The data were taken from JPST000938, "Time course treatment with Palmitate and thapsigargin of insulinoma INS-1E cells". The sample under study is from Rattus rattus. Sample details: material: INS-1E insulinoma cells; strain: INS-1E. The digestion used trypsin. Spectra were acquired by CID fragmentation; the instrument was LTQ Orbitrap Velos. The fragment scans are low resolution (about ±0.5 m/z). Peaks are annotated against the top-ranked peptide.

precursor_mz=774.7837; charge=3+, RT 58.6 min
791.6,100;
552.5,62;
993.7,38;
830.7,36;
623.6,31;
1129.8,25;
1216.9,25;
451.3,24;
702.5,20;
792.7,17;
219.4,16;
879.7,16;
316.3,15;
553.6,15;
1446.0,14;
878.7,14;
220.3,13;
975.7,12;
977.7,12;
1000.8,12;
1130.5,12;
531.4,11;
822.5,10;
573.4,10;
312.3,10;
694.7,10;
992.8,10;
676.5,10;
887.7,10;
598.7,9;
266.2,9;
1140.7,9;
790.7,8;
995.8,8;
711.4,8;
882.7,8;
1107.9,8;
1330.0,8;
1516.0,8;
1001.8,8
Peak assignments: 451.3 (y(1) +K(+304.21)), 552.5 (y(2) +T), 623.6 (y(3) +A), 312.3 (y(3) 2+), 694.7 (y(4) +A), 791.6 (y(5) +P), 878.7 (y(6) +S), 993.7 (y(7) +D), 531.4 (b(2) +(+304.21)-LL), 830.7 (b(5) +EGI), 887.7 (b(6) +G), 1000.8 (b(7) +L), 1129.8 (b(8) +E), 1216.9 (b(9) +S), 1330.0 (b(10) +L), 676.5 (y(4)-H2O), 975.7 (y(7)-H2O), 553.6 (y(2) isotope), 792.7 (y(5) isotope), 1001.8 (b(7) isotope)
Best candidate: (+304.21)-LLEGIGLESLDSPAATK(+304.21), probability 0.99
Chemical formula: C89[13C]14H176N24[15N]2O33
Intensity explained: 68%
Backbone bonds with an ion: 13 of 16
Neutral mass: 2321.329 Da
Order taken from the database: L1-L2, E3-I5